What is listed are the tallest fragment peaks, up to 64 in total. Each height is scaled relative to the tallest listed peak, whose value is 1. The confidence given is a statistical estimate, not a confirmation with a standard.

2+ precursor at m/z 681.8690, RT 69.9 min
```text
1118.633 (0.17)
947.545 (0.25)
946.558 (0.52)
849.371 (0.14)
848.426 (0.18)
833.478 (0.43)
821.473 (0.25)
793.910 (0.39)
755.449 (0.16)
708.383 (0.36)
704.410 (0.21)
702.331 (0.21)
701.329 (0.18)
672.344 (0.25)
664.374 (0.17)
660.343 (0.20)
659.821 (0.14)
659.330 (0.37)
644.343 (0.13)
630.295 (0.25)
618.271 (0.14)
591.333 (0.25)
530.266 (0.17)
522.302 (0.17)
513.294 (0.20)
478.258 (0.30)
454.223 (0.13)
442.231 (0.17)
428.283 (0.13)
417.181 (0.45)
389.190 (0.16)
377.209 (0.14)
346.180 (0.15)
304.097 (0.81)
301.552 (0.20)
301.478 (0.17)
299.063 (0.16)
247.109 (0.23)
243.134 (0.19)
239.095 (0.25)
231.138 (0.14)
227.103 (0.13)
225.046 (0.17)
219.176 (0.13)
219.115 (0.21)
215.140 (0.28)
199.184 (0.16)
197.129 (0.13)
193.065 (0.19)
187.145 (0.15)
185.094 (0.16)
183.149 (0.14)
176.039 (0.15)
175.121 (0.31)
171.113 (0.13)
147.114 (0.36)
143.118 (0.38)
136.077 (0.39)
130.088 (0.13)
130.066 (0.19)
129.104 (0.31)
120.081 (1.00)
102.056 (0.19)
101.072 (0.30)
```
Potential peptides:
1. [+27.9949]-M[+15.9949]QLLEIITTEK, probability 90%
Modifications: formylation on the N-terminus and oxidation on M1
Elemental formula: C59H103N13O21S
Matched intensity: 29%
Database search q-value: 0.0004
From protein: Trifunctional enzyme subunit alpha, mitochondrial (HADHA, P40939)
Observed mass: 1361.723 Da
Stretches of unproven order: T9-E10
Explained peaks: 147.114 y1; 377.209 y3; 478.258 y4; 591.333 y5; 704.410 y6; 946.558 y8; 176.039 b1; 304.097 b2; 417.181 b3; 530.266 b4; 129.104 y1-H2O; 130.088 y1-NH3; 389.190 a3; 101.072 immonium Q; 102.056 immonium E

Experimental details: The sample is from Homo sapiens. Sample details: material: kidney biopsy, formalin-fixed paraffin-embedded; clinical group: focal segmental glomerulosclerosis (children). The digesting enzyme was trypsin. Tandem mass spectra were obtained on Q Exactive HF by means of HCD fragmentation.